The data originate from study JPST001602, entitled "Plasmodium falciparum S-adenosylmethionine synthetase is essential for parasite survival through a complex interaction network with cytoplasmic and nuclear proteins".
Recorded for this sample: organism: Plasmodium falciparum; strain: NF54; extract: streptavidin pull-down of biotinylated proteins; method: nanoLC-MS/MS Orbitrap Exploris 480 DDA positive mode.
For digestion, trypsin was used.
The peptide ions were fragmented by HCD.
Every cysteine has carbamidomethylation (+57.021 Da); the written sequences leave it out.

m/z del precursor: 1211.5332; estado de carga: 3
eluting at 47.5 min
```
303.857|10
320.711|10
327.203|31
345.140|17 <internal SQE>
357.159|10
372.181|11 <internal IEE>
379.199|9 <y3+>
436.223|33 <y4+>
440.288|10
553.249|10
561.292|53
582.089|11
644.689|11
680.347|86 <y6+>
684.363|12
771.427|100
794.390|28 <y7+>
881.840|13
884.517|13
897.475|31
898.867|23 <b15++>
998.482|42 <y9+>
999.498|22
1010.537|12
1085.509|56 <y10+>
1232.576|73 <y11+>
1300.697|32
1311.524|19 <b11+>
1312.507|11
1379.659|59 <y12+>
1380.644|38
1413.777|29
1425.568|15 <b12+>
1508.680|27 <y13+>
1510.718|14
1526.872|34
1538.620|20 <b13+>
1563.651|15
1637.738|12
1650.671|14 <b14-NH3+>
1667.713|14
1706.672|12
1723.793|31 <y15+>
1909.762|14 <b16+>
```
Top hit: NQNEDNVDNHMNIEEISQEFFSGFNPFGTMK
Chance of being right: 90%
Competing matches: nothing close
Molecular formula: C156H226N42O55S2; Theoretical neutral mass: 3631.5620 Da; Precursor mass error: +4.3 ppm; Matched intensity: 50%; Bonds covered: 14 of 30; Residues the ladder does not order: N1-M11, S17-Q18, G23-F24, P26-F27, T29-K31
Probably mixed in: NLVIDENVILSTLDIPLPSETK [z=2] - 327.203 is b3+ | 440.288 is b4+ | 561.292 is y5+ | 684.363 is b6+ | 771.427 is y7+ | 884.517 is y8+ | 897.475 is b8+ | 1300.697 is y12+ | 1526.872 is y14+